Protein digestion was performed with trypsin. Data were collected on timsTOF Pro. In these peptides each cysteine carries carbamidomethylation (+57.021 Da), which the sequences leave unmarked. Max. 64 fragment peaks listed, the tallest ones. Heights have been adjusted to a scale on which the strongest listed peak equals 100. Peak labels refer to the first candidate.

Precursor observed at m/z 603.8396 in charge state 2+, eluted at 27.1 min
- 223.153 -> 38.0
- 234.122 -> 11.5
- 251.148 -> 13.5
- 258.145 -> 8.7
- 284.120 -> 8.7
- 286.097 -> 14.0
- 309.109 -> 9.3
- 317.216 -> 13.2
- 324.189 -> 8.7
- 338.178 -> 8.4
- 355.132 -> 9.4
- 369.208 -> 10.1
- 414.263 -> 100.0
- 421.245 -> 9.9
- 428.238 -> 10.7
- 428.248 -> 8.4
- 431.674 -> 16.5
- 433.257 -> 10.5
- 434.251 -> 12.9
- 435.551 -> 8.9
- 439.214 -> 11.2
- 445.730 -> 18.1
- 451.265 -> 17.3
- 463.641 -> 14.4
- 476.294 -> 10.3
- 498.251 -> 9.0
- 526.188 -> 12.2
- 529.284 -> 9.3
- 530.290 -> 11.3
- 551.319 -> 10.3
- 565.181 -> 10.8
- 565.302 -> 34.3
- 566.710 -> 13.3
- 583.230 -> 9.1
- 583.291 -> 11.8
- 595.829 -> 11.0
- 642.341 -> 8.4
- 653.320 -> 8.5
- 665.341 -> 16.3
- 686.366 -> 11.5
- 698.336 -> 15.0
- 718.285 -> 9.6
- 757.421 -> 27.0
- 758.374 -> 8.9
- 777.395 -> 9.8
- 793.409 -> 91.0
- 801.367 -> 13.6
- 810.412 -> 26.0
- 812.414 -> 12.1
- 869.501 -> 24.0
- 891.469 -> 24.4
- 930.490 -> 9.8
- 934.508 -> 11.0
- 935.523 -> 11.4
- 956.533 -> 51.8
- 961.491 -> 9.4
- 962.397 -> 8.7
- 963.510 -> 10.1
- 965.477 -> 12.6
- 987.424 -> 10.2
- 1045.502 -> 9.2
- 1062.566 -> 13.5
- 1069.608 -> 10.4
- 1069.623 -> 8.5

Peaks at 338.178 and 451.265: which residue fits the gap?
The observed gap, 113.087, agrees with the residue mass of leucine or isoleucine (L/I), 113.084.

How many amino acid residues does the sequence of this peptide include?
11 amino acid residues.

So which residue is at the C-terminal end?
Lysine [K].

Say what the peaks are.
a2 = 223.153, b2 = 251.148, int. DPA = 284.120, y3 = 317.216, b3 = 338.178, y4 = 414.263, int. ISLN = 428.248, b4-H2O = 433.257, b8(2+) = 445.730, b4 = 451.265, y5 = 529.284, b5 = 565.302, b7 = 793.409, y8 = 869.501, y9 = 956.533, b9 = 961.491, y10 = 1069.623

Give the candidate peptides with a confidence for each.
HISLNIDPAVK
Assignment confidence: 99%

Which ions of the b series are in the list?
b2, b3, b4, b5, b7, b8 and b9.